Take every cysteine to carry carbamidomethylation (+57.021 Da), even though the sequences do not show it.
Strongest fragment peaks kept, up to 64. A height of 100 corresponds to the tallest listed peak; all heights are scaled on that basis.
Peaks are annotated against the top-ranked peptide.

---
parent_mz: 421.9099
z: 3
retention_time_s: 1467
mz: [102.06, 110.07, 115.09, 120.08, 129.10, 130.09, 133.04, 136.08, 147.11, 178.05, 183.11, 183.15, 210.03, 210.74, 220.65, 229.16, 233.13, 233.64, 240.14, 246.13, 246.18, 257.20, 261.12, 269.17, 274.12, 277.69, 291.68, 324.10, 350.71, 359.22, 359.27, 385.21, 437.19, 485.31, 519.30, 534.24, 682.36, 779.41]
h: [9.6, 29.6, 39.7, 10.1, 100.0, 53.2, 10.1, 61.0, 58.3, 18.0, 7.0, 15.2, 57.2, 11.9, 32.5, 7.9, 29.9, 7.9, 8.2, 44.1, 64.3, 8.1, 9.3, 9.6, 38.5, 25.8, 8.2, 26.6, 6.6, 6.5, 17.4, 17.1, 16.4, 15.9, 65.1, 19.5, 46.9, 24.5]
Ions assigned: 102.06: imm. E, 129.10: b2++, 130.09: y1-NH3, 133.04: imm. C(cam), 136.08: imm. Y, 147.11: y1, 233.13: PY-CO internal, 246.13: CI-CO internal, 246.18: y2, 257.20: b2, 261.12: PY internal, 274.12: CI internal, 291.68: b5++, 324.10: YC internal, 359.27: y3, 437.19: YCI internal, 485.31: b4, 519.30: y4, 534.24: PYCI internal, 682.36: y5, 779.41: y6
ID: KKEVPYCIVK, probability 99%
Modifications: only the fixed ones
Molecular formula: C58H98N14O15S
Error: +1.7 ppm
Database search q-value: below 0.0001
Protein: 60S ribosomal protein L7a (BN1205_073140, B9PKF7)
Location: 183-192
Order not shown by the fragments: E3-V4

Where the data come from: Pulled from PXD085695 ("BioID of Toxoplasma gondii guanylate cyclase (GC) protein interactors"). Species: Toxoplasma gondii RH. Digestion of the proteins employed trypsin. Instrument: Q Exactive.